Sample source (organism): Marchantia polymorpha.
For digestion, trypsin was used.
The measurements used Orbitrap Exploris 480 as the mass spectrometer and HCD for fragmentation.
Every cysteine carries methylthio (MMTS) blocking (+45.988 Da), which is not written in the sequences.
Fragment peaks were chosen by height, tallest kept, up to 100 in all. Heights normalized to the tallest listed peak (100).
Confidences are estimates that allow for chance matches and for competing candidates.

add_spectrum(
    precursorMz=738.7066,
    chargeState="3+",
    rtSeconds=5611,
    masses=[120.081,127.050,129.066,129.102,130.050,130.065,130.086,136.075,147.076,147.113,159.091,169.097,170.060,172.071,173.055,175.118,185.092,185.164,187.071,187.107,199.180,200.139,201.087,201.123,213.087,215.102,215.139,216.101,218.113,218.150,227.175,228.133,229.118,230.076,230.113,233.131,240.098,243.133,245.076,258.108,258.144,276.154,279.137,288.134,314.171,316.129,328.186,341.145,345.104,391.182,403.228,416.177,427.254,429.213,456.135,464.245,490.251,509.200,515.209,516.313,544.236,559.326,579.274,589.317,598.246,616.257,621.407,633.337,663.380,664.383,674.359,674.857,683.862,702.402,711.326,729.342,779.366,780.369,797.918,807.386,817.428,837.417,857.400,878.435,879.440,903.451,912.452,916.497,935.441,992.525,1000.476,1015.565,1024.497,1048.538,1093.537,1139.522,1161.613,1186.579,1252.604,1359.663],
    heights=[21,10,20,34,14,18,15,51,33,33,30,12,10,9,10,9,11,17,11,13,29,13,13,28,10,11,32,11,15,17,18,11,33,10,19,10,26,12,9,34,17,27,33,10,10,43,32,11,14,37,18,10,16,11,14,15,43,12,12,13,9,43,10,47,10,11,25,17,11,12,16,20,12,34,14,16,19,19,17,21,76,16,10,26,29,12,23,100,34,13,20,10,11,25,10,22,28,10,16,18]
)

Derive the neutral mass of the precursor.
Applying (m/z − 1.00728) × 3 yields 2213.098 Da.

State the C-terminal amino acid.
K (lysine).

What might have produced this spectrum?
GAEQETLQNGNGVVDIVVDEK
ID confidence: good, 90%

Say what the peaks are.
m/z 129.066: b2
m/z 129.102: y1-H2O
m/z 130.086: y1-NH3
m/z 147.113: y1
m/z 230.113: a3
m/z 240.098: b3-H2O
m/z 258.108: b3
m/z 258.144: y2-H2O
m/z 276.154: y2
m/z 314.171: int(VVD)
m/z 328.186: int(VDI)
m/z 391.182: y3
m/z 427.254: int(VVDI)
m/z 490.251: y4
m/z 515.209: b5
m/z 589.317: y5
m/z 598.246: b6-H2O
m/z 616.257: b6
m/z 702.402: y6
m/z 711.326: b7-H2O
m/z 729.342: b7
m/z 817.428: y7
m/z 857.400: b8
m/z 916.497: y8
m/z 1015.565: y9

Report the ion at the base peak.
m/z 916.497 = y8; the last 8 residues (VDIVVDEK), charge 1+.

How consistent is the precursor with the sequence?
The theoretical m/z is 738.7010, which gives an error of +7.6 ppm.

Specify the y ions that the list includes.
y1, y2, y3, y4, y5, y6, y7, y8 and y9.

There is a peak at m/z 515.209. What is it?
Ion b5 is the peak at m/z 515.209: the first 5 residues (GAEQE), charge 1+.